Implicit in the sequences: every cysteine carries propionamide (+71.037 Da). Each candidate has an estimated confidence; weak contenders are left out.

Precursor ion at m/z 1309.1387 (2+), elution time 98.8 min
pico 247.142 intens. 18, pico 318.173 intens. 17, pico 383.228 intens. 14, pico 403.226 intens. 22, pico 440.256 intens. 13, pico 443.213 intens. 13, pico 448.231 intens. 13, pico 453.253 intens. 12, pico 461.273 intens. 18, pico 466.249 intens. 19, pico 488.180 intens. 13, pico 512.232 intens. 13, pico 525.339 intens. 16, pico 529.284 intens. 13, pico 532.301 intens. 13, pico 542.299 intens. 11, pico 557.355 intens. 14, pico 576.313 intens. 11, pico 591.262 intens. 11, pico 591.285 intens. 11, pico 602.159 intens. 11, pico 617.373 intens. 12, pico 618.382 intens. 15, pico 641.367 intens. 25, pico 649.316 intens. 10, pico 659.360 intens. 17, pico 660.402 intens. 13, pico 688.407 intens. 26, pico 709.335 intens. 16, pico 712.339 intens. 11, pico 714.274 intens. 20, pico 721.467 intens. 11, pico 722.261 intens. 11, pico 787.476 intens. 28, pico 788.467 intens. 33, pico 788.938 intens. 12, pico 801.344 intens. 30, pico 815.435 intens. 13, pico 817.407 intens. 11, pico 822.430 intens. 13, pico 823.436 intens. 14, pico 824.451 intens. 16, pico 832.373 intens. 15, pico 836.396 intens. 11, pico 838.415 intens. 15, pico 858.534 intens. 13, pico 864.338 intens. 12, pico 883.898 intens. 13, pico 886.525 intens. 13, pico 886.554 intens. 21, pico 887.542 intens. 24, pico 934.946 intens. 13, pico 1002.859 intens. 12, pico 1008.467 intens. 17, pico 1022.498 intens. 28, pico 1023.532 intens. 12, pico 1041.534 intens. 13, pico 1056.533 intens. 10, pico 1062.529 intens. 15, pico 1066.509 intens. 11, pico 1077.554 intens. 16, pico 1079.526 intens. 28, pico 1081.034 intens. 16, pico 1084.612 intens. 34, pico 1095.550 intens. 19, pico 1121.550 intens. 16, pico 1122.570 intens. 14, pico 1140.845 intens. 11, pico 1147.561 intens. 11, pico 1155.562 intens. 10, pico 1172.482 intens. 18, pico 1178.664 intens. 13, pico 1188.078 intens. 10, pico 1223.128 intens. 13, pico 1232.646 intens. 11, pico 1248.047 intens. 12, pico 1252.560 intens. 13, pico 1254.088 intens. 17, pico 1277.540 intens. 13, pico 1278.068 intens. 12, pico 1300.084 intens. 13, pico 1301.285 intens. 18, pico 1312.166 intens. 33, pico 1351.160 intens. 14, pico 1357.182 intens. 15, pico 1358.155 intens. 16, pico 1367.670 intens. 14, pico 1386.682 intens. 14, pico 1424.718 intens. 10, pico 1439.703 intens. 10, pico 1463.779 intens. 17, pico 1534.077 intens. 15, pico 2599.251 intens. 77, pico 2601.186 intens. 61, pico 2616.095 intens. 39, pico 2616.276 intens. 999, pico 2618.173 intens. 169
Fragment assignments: 709.335 [y5] | 822.430 [y6] | 1022.498 [y8] | 1121.550 [y9] | 247.142 [b2] | 1023.532 [b9] | 1367.670 [b12] | 641.367 [b6-H2O]
Possible peptides:
* FVELGLSNYASWEVAEICTLCK 0.90
Calculated mass: 2616.2604 Da; Explained intensity: 5%; Backbone bonds with an ion: 7 of 21; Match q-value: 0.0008; From protein: Aflatoxin B1 aldehyde reductase member 2 (AKR7A2, O43488); Protein positions: 165-186; Measured neutral mass: 2616.263 Da; Stretches of unproven order: F1-V2, E3-Y9, A10-W12, A15-E16, C18-K22

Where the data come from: The sample was taken from Homo sapiens. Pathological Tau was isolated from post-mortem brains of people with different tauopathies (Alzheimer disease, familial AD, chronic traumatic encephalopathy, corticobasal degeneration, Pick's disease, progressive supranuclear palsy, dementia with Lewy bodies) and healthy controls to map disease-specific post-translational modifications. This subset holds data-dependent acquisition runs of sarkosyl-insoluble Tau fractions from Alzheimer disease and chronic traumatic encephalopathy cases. The sample: material: cerebral cortex; clinical group: chronic traumatic encephalopathy; extract: sarkosyl-insoluble fraction. Enzyme: trypsin. Instrument: timsTOF Pro.